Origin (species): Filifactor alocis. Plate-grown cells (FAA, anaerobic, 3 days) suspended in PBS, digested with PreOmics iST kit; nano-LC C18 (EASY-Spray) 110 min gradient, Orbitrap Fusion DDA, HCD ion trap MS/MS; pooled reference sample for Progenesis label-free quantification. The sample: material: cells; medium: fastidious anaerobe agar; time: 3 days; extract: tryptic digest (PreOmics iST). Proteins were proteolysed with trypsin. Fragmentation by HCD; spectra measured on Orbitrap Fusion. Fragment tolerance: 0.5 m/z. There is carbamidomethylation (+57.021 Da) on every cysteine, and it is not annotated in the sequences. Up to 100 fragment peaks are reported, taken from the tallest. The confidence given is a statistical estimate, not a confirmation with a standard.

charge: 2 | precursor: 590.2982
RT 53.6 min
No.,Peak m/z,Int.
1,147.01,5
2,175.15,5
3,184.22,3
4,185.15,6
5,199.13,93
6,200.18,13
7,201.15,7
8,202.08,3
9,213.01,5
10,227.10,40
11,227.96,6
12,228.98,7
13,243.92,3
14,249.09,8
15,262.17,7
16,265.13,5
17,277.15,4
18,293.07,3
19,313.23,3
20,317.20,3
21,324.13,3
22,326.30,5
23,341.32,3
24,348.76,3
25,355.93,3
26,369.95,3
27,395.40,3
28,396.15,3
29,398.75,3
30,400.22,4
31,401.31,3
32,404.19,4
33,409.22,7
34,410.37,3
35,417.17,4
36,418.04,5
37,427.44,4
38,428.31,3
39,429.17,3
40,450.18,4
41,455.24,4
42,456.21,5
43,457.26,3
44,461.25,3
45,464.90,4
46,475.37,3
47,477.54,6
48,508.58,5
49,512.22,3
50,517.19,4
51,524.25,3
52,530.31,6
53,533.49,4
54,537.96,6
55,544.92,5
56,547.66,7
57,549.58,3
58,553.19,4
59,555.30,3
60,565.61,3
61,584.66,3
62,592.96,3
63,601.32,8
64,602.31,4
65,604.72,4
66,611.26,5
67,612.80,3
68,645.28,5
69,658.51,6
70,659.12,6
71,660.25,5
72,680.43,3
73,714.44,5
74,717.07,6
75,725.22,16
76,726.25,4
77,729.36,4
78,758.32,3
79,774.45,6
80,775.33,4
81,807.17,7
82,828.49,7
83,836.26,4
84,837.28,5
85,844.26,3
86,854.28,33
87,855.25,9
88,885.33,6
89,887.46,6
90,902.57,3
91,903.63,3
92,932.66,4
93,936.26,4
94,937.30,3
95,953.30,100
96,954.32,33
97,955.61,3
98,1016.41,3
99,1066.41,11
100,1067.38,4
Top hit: IIVENSDFDK - 0.99
PTMs: none
Formula: C52H82N12O19
Mass error: -0.1 ppm
Cleavages seen: 9 of 9
Source protein: Acetylornithine aminotransferase (argD, D6GTY0)
Location: 94-103
Order not shown by the fragments: none
Ions assigned: 147.01 is y1; 199.13 is a2; 227.10 is b2; 262.17 is y2; 409.22 is y3; 455.24 is b4; 524.25 is y4; 611.26 is y5; 725.22 is y6; 726.25 is y6 isotope; 836.26 is y7-H2O; 837.28 is y7-NH3; 854.28 is y7; 855.25 is y7 isotope; 953.30 is y8; 954.32 is y8 isotope; 1016.41 is b9-NH3; 1066.41 is y9; 1067.38 is y9 isotope